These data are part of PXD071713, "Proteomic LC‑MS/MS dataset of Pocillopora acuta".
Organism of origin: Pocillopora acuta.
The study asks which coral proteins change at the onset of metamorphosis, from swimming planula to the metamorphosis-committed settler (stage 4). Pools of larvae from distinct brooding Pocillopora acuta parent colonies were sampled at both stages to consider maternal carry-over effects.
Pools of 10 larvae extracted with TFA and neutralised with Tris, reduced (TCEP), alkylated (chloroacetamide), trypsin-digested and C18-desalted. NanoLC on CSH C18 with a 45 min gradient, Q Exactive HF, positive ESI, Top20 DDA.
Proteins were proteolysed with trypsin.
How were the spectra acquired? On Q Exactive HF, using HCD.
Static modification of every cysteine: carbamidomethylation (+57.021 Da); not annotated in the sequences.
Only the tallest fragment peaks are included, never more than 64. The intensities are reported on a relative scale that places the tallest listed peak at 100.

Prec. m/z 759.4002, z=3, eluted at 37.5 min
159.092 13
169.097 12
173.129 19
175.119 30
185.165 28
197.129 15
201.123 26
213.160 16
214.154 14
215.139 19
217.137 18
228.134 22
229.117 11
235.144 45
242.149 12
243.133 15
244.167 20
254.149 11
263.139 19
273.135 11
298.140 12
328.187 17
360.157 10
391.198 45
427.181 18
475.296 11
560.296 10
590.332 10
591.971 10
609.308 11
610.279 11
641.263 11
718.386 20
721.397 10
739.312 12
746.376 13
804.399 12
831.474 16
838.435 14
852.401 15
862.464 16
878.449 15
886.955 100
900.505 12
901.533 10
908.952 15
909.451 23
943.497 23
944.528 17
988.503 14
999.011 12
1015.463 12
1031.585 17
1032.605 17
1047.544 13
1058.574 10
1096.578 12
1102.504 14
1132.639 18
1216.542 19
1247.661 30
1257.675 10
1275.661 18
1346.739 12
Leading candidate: YVQLPAEEVDTSLLQDATRK (confident)
Mods: none | Elemental formula: C99H162N26O35 | Mass error: +4.0 ppm | Matched intensity: 39% | Bond coverage: 12 of 19 | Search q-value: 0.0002 | Neutral mass: 2275.179 Da
Explained peaks: 235.144 = a2; 263.139 = b2; 298.140 = internal PAE; 391.198 = b3; 427.181 = internal PAEE; 475.296 = y4; 590.332 = y5; 718.386 = y6; 831.474 = y7; 838.435 = y15^2; 878.449 = y16-17^2; 886.955 = y16^2; 943.497 = y17^2; 999.011 = y18-17^2; 1031.585 = y9; 1132.639 = y10; 1247.661 = y11; 1346.739 = y12